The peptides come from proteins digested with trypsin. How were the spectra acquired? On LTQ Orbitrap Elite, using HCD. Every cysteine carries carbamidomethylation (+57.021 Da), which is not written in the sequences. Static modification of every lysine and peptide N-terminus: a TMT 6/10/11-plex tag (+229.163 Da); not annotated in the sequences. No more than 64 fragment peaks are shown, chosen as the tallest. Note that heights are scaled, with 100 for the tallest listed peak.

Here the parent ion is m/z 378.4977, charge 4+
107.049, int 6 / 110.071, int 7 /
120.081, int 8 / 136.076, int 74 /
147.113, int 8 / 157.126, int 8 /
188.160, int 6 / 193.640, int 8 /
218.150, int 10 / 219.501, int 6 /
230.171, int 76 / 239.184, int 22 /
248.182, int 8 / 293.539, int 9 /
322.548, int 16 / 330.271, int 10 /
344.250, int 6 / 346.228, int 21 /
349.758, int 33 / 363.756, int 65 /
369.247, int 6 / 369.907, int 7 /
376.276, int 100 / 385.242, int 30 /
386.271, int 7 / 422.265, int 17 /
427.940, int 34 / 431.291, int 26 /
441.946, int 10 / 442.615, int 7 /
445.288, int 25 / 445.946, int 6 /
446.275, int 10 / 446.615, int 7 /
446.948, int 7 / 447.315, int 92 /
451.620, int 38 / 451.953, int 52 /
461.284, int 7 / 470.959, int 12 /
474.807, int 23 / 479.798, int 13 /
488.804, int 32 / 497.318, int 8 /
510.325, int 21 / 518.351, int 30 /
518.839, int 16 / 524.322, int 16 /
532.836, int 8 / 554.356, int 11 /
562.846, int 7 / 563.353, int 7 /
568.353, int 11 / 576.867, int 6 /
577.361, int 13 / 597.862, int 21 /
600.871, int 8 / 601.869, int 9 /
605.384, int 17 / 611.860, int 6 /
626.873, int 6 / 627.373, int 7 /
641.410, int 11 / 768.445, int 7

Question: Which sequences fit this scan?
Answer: RKYSAAK, probability 99%

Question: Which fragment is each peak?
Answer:
Y immonium	136.076
b1^2	193.640
tag ion	230.171
b2-17^2	363.756
y1	376.276
b1	386.271
b3-17^2	445.288
y2	447.315
b4-17^2	488.804
b4^2	497.318
y3	518.351
b5-17^2	524.322
b5^2	532.836
y6-18^2	554.356
y6^2	563.353
b6^2	568.353
y4	605.384
y5	768.445

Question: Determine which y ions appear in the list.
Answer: y1, y2, y3, y4, y5 and y6.

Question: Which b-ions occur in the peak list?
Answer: b1, b4, b5 and b6.

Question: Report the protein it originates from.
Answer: Large ribosomal subunit protein eL6 (Rpl6, P47911), residues 78 to 84.

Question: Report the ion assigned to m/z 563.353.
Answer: m/z 563.353, ion y6^2, the last 6 residues (KYSAAK), charge 2+.